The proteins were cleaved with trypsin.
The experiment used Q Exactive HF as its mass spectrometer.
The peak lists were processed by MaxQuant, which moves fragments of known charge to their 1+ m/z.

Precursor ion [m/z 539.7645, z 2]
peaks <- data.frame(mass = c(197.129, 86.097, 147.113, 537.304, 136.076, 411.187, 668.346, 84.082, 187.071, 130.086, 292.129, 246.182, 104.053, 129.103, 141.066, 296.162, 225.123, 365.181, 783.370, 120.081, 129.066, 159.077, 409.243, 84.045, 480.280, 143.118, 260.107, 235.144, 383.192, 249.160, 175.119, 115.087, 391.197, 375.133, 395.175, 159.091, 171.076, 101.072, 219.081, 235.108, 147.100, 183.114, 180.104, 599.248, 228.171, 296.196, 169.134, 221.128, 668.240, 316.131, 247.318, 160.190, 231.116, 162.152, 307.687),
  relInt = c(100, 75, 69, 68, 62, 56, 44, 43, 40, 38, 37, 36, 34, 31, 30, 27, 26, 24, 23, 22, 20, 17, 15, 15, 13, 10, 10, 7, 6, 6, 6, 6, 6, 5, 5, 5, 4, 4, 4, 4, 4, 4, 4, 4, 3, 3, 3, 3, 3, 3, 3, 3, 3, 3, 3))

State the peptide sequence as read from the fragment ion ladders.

In neutral form, the 2+ precursor at m/z 539.7645 has a mass of 1077.514 Da.

Start at 19.018 (water plus a proton) and follow the y series from the C-terminus:
y1 147.113: +128.095 = K
y2 246.182: +99.069 = V
y3 409.243: +163.061 = Y
y4 480.280: +71.037 = A
y5 537.304: +57.024 = G
y6 668.346: +131.042 = M
y7 783.370: +115.024 = D
MH+ - last y ion: 295.15 = residues not identified by this step

Start at 1.007 (a proton) and follow the b series from the N-terminus:
b? 225.123: +224.116 = residues not identified by this step
b? 296.162: +71.039 = A
b? 411.187: +115.025 = D
b? 599.248: +188.061 = possibly G + M, or S + T (order not shown)

Result: [gap 224.116]ADMGAYVK, incomplete where a mass is shown.

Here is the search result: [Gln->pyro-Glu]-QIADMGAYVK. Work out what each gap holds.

[Gln->pyro-Glu]-QI accounts for the 224.116 gap (calc. 224.116).
The peptide's calculated mass is 1077.516 Da.

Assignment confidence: 0.99
Labelled peaks: y1 = 147.113, y2 = 246.182, y3 = 409.243, y4 = 480.280, y5 = 537.304, y6 = 668.346, y7 = 783.370, b2 = 225.123, b3 = 296.162, b4 = 411.187, b6 = 599.248, y1-H2O = 129.103, y1-NH3 = 130.086, y2-H2O = 228.171, a1 = 84.045, a2 = 197.129, a4 = 383.192, GA internal = 129.066, AD-CO internal = 159.077, AD internal = 187.071, AY internal = 235.108, MGA internal = 260.107, GAY internal = 292.129, ADMG internal = 375.133, GAYV internal = 391.197, K-NH3 immonium = 84.082, L/I immonium = 86.097, Q immonium = 101.072, M immonium = 104.053, Y immonium = 136.076